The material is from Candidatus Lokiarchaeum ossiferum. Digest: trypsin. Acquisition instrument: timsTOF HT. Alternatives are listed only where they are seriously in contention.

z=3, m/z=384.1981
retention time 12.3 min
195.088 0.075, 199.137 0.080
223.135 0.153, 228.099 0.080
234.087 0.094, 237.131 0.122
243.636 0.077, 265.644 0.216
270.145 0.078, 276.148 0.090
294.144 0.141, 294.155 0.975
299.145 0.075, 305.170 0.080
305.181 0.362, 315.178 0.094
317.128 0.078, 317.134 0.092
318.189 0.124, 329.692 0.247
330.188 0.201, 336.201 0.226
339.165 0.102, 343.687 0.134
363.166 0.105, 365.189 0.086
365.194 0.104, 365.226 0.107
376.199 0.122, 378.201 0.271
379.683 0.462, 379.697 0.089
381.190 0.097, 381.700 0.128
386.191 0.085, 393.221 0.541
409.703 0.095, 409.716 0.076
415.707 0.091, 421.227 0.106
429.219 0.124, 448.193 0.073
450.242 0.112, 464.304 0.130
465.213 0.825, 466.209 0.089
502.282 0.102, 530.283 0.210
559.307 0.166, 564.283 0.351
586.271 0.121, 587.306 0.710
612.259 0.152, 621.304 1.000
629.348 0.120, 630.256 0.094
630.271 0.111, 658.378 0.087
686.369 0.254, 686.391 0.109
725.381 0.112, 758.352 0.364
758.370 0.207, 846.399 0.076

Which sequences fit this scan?
GHVVHGVC[Carbamidomethyl]TGK 98%

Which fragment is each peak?
195.088 [b2], 265.644 [b5++], 276.148 [b3-H2O], 294.155 [b3], 305.181 [y3], 317.128 [internal GVC[Carbamidomethyl]], 336.201 [internal HVV], 343.687 [b7++], 365.189 [y10+++], 365.226 [a4], 378.201 [prec-H2O+++], 379.683 [y7++], 393.221 [b4], 429.219 [y8++], 448.193 [y4-NH3], 465.213 [y4], 530.283 [b5], 559.307 [a6], 564.283 [y5], 587.306 [b6], 621.304 [y6], 658.378 [a7], 686.369 [b7], 758.370 [y7], 846.399 [b8]